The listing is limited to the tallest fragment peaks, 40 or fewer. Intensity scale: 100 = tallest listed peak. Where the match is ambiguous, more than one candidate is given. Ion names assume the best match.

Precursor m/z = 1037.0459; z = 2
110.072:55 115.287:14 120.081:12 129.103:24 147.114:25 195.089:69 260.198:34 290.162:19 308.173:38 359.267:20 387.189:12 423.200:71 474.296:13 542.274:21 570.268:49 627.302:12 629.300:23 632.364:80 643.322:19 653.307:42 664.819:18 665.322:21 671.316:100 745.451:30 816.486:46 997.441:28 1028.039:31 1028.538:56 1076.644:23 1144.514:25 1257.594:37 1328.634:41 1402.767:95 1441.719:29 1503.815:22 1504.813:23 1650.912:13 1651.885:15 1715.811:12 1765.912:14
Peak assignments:
mz,ion
147.114,y1 +K
260.198,y2 +L
359.267,y3 +V
474.296,y4 +D
632.364,y6 +GT
745.451,y7 +I
816.486,y8 +A
1076.644,y10 +FI
1402.767,y13 +PND
1503.815,y14 +T
1765.912,y16 +DF
195.089,b2 +HG
308.173,b3 +I
423.200,b4 +D
570.268,b5 +F
671.316,b6 +T
997.441,b9 +PND
1144.514,b10 +F
1257.594,b11 +I
629.300,b11++
1328.634,b12 +A
664.819,b12++
1441.719,b13 +I
129.103,y1-H2O
290.162,b3-H2O
653.307,b6-H2O
542.274,a5
643.322,a6
1028.039,precursor-H2O++
387.189,int(IGTD)
110.072,imm H
120.081,imm F
665.322,b12++ isotope
1028.538,precursor-H2O++ isotope
1504.813,y14 isotope
Putative IDs:
- HGIDFTPNDFIAIGTDVLK [99%]
Formula: C95H145N23O29; Precursor mass error: +9.3 ppm; Cleavages seen: 14 of 18; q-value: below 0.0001; Protein: Aldehyde:ferredoxin oxidoreductase, tungsten-containing (aor, Q72CV4); Protein's organism: Nitratidesulfovibrio vulgaris; Measured neutral mass: 2072.077 Da; Residues the ladder does not order: H1-G2, P7-D9, G14-T15

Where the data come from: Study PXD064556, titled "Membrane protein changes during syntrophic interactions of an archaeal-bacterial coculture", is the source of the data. The study covers Nitratidesulfovibrio vulgaris str. Hildenborough and Methanococcus maripaludis S2. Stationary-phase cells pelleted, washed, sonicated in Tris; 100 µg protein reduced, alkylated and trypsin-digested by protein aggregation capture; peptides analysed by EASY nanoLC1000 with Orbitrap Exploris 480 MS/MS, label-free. Enzyme used for proteolysis: trypsin. Run on Orbitrap Exploris 480, fragmented with HCD.